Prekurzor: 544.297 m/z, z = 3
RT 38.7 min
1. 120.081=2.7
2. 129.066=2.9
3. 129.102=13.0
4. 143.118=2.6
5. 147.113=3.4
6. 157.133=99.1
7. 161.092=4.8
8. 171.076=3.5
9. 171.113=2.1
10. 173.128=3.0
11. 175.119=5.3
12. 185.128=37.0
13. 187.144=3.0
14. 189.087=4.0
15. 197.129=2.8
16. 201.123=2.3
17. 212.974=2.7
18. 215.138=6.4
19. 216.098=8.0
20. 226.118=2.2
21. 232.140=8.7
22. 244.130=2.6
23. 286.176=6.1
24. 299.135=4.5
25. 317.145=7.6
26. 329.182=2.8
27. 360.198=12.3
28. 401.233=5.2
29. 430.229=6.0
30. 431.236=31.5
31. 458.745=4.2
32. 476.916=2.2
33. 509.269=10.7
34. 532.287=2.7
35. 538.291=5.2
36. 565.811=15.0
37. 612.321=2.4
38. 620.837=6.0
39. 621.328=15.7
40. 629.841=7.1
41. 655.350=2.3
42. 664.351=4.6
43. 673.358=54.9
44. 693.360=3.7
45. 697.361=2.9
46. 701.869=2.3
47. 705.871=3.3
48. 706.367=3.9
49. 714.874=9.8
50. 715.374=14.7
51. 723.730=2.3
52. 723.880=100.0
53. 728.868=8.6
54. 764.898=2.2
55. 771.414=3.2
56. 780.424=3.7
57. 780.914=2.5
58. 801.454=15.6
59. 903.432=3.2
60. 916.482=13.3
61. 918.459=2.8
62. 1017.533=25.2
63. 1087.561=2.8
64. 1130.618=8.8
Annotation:
175.119: y1
232.140: y2
360.198: y3
431.236: y4
673.358: y6
801.454: y7
401.233: y7++
916.482: y8
458.745: y8++
1017.533: y9
509.269: y9++
1130.618: y10
565.811: y10++
629.841: y11++
723.880: y13++
780.424: y14++
185.128: b2
286.176: b3
1087.561: b10
655.350: y6-H2O
620.837: y11-H2O++
621.328: y11-NH3++
664.351: y12-H2O++
714.874: y13-H2O++
715.374: y13-NH3++
771.414: y14-H2O++
157.133: a2
538.291: p-H2O+++
161.092: int. TS-CO
171.076: int. TS-H2O
187.144: int. LT-CO
189.087: int. TS
197.129: int. LT-H2O
215.138: int. LT
216.098: int. SQ
244.130: int. DK
299.135: int. TSQ-H2O
317.145: int. TSQ
329.182: int. SQL
430.229: int. LTSQ
Leading candidate: ALTSQLTDKELAQGR
Probability: 0.99
Elemental formula: C68H119N21O25 | Monoisotopic mass: 1629.8686 Da | Taxon: Bos taurus | Order not fixed by the main ion series: none

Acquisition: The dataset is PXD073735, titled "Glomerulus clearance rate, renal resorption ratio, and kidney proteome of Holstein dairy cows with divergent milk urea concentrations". Organism of origin: Bos taurus. The digestion used trypsin. Run on Q Exactive HF.